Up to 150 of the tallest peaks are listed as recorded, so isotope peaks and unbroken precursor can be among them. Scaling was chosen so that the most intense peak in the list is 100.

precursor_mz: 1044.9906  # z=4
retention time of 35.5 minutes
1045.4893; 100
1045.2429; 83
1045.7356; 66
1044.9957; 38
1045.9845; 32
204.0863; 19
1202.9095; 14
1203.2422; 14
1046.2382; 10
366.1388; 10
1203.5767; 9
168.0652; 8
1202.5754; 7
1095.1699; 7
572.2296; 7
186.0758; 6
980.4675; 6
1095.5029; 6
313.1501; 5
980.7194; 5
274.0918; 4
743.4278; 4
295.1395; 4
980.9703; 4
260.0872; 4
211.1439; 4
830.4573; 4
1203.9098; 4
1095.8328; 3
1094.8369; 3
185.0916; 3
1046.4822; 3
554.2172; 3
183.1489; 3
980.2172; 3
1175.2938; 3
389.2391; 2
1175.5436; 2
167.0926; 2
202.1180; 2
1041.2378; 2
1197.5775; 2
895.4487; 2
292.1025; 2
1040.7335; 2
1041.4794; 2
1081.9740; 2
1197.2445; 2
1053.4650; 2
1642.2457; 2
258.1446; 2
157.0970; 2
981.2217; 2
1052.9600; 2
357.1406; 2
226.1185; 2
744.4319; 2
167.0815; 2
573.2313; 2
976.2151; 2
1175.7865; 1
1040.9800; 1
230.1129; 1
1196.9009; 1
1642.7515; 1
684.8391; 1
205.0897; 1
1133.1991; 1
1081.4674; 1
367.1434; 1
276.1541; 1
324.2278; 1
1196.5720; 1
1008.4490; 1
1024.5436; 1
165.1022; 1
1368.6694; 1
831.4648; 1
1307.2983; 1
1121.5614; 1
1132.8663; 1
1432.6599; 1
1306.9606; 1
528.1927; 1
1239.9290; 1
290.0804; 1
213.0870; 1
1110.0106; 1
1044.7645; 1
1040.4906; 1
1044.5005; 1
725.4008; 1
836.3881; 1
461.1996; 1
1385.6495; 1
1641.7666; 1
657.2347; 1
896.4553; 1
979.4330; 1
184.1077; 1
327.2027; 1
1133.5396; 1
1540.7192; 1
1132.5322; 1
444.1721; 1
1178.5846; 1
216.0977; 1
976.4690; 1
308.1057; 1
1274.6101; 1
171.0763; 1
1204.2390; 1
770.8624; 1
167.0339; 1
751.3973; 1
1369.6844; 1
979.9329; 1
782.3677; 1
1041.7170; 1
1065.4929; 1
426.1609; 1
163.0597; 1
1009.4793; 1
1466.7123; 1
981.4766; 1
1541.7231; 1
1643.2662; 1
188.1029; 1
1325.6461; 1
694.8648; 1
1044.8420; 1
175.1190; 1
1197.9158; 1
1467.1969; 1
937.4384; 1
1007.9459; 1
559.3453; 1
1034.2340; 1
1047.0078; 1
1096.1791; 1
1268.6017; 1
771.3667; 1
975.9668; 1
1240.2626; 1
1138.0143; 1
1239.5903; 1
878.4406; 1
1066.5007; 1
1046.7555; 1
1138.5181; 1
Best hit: SGDPSQPLLPQH[Carbamidomethyl]SSLETQLFC[Carbamidomethyl]EQGDGGTEGHSPSGILEK - 0.25 or SGDPSQPLLPQHSSLE[Carbamidomethyl]TQLFC[Carbamidomethyl]EQGDGGTEGHSPSGILEK - 0.05 or other - 0.70
Measured neutral mass: 4175.933 Da
Ion assignments (best match):
1045.4893	p++++ iso2
1045.2429	p++++ iso1
1045.7356	p++++ iso3
1044.9957	p++++
1202.9095	y33+++ iso1
1203.2422	y33+++ iso2
1203.5767	y33+++ iso3
1202.5754	y33+++
1095.1699	y30+++ iso1
572.2296	b6
980.4675	b18++
1095.5029	y30+++ iso2
313.1501	internal PSQ
743.4278	y7
295.1395	internal PSQ-H2O
980.9703	b18++ iso1
260.0872	b3
830.4573	y8
1095.8328	y30+++ iso3
1094.8369	y30+++
554.2172	b6-H2O
980.2172	y36++++
389.2391	y3
1041.2378	p-NH3++++ iso2
895.4487	b9
1040.7335	p-NH3++++
1041.4794	p-NH3++++ iso3
1053.4650	y20++ iso1
258.1446	y2-H2O
1052.9600	y20++
357.1406	b4
744.4319	y7 iso1
573.2313	b6 iso1
1040.9800	p-NH3++++ iso1
684.8391	y14++
1133.1991	y31+++ iso2
276.1541	y2
324.2278	internal PLL
1024.5436	y10
1368.6694	y14
831.4648	y8 iso1
1132.8663	y31+++ iso1
1040.4906	p-H2O++++
1641.7666	y30++
896.4553	b9 iso1
979.4330	y19++
1133.5396	y31+++ iso3
1540.7192	y16
1132.5322	y31+++
444.1721	b5
216.0977	internal GGT
770.8624	y16++
1369.6844	y14 iso1
979.9329	y19++ iso1
782.3677	b8
426.1609	b5-H2O
981.4766	b18++ iso2
1541.7231	y16 iso1
559.3453	y5
771.3667	y16++ iso1

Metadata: Protease for the digest: trypsin. Precursors were fragmented using HCD.